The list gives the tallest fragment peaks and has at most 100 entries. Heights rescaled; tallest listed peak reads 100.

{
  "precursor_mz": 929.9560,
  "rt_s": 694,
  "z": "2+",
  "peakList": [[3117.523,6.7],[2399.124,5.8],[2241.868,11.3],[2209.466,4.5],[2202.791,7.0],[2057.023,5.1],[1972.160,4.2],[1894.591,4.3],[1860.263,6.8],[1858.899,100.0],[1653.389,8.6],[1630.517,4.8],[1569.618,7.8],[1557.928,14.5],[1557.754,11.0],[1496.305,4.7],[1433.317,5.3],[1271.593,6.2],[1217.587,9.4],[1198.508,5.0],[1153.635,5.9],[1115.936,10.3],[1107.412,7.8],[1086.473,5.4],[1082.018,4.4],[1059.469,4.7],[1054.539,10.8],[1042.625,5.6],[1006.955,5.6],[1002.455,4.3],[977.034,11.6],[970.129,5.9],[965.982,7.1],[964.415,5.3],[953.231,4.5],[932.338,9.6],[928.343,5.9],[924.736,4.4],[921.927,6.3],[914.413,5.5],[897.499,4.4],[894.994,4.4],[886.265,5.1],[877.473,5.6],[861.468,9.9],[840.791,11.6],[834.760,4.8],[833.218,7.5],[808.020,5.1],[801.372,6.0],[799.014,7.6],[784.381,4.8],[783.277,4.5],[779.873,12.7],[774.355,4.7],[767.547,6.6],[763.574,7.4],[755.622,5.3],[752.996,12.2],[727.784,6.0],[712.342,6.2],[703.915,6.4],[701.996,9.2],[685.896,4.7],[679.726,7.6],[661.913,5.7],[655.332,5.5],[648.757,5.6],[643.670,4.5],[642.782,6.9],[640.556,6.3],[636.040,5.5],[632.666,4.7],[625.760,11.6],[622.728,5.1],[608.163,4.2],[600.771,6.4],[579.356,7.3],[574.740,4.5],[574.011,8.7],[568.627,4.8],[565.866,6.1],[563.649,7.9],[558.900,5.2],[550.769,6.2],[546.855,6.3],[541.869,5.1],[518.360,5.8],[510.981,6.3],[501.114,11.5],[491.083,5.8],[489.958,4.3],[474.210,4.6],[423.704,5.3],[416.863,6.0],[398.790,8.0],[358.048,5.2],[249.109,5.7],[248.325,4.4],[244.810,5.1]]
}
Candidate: TSIPNEYGHSLAVSNNR [probable]
Chemical formula: C78H123N25O28 | Theoretical neutral mass: 1857.8969 Da | Precursor mass error: +0.3 ppm | Matched intensity: 18% | Bonds covered: 4 of 16 | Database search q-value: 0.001 | Protein match: PQQ repeat protein (VNG_6297C, Q9HHP3) | Residues: 281-297 | Protein's organism: Halobacterium salinarum | Measured neutral mass: 1857.897 Da
Ion assignments:
- y10, 1054.539
- y11, 1217.587
- y14, 1557.754
- b10, 1086.473
- parent, 1858.899

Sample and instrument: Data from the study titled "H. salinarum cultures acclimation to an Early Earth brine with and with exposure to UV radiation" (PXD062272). The sample comes from Halobacterium salinarum NRC-1. Conditions of this sample: strain: NRC-1; material: cell envelope extract; extract: cell envelope proteins, tryptic digest. Proteins were subjected to digestion with trypsin. Spectrometer: maXis.